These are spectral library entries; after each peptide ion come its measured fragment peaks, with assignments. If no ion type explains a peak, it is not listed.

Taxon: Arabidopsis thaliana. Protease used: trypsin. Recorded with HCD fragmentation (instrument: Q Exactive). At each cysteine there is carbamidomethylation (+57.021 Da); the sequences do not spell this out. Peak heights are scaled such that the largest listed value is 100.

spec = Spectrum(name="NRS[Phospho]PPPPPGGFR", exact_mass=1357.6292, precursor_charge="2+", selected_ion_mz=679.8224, ms2={175.119: (3, "y1"), 253.143: (2, "b2-H2O"), 254.125: (3, "b2-NH3"), 271.151: (7, "b2"), 340.173: (26, "b3-H3PO4"), 410.154: (2, "a3"), 421.123: (4, "b3-NH3"), 438.149: (33, "b3"), 461.250: (2, "y9^2"), 533.280: (1, "y5"), 613.312: (3, "y6-NH3"), 630.833: (100, "parent-H3PO4^2"), 670.816: (5, "parent-H2O^2"), 671.308: (21, "parent-NH3^2"), 727.389: (4, "y7"), 824.443: (5, "y8"), 904.463: (1, "y9-NH3"), 921.494: (66, "y9"), 990.514: (3, "y10-H3PO4"), 1070.480: (1, "y10-H2O"), 1088.491: (2, "y10")})
Chance of being right: 0.99